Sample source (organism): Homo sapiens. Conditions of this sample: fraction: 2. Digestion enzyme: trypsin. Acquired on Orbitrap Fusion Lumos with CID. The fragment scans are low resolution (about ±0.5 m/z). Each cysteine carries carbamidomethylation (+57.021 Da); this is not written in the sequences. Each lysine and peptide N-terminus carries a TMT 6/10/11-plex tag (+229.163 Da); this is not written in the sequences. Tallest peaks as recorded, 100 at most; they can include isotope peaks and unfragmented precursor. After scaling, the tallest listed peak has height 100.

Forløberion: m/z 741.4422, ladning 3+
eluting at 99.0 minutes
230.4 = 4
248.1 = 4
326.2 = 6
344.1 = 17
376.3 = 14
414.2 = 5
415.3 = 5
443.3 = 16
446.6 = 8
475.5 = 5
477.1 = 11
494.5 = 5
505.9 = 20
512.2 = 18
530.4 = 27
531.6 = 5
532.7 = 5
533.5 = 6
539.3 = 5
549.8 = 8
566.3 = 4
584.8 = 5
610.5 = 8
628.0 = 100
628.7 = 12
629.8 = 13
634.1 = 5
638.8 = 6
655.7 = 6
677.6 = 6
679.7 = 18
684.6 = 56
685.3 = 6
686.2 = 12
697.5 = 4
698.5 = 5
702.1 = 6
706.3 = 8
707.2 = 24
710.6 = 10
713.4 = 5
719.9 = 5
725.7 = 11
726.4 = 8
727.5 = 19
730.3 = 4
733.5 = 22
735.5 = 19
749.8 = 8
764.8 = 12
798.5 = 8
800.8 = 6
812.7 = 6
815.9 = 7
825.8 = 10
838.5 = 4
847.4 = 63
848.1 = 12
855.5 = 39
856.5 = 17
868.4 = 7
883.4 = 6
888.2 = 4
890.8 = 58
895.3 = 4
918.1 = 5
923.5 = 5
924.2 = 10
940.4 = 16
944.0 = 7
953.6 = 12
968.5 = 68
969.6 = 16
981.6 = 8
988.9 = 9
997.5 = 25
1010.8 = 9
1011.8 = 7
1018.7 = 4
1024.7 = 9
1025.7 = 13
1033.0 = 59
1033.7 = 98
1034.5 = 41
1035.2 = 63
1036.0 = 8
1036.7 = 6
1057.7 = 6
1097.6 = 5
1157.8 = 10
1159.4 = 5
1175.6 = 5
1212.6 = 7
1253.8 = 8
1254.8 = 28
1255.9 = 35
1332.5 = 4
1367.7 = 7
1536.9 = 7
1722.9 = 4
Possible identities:
* NVSPVELPFGGYKK: 99%
Calculated monoisotopic mass: 2221.3079 Da; Explained intensity: 45%; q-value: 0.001; Protein match: 4-trimethylaminobutyraldehyde dehydrogenase (ALDH9A1, P49189); Species: Homo sapiens; Measured neutral mass: 2221.305 Da; Termini: one end was not made by the enzyme; Order not shown by the fragments: G11-Y12
Marked peaks:
- 344.1: b1
- 376.3: y1
- 443.3: b2
- 505.9: y5^2+
- 530.4: b3
- 533.5: b8^2+
- 628.0: y7^2+
- 684.6: y8^2+
- 726.4: b5
- 733.5: y2
- 735.5: precursor-H2O^3+
- 798.5: y10^2+
- 847.4: y11^2+
- 855.5: b6
- 856.5: b6 isotope
- 890.8: y12^2+
- 924.2: b13^2+
- 940.4: y13^2+
- 953.6: y4
- 968.5: b7
- 969.6: b7 isotope
- 1010.8: y5
- 1011.8: y5 isotope
- 1157.8: y6
- 1212.6: b9
- 1254.8: y7